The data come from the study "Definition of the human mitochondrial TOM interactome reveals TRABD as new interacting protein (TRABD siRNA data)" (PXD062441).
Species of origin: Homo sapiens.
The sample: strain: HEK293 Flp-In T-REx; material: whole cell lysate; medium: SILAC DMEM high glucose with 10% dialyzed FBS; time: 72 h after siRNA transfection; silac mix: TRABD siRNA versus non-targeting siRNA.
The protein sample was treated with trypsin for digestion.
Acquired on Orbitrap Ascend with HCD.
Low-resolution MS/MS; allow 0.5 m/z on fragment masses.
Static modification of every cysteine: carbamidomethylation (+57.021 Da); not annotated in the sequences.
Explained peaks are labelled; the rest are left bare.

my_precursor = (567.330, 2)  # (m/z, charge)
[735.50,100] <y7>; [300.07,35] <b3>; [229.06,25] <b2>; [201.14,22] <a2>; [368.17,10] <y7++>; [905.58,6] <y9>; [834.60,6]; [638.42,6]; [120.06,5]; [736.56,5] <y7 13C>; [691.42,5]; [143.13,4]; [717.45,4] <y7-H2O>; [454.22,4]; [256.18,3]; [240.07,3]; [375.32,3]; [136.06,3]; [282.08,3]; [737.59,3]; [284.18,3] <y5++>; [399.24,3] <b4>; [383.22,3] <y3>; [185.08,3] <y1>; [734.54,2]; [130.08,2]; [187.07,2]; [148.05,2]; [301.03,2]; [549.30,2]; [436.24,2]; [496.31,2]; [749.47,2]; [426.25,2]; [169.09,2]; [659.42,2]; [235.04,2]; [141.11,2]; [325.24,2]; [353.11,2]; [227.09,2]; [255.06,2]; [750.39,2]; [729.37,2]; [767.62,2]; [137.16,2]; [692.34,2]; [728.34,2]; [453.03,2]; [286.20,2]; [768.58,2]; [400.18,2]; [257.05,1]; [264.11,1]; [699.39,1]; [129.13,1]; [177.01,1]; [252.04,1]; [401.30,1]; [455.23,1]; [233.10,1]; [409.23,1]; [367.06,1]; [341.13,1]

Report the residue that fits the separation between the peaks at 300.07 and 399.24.
The gap is 99.17, which matches valine (V), residue mass 99.07.

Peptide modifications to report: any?
Yes, this peptide has a heavy SILAC label on R11.

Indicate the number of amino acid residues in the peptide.
Its length is 11 residues.

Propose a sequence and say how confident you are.
DLAVPAALTPR[Label:13C(6)15N(4)] - secure

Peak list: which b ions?
b2, b3 and b4.

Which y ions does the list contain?
y1, y3, y5, y7 and y9.

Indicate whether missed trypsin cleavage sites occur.
None present.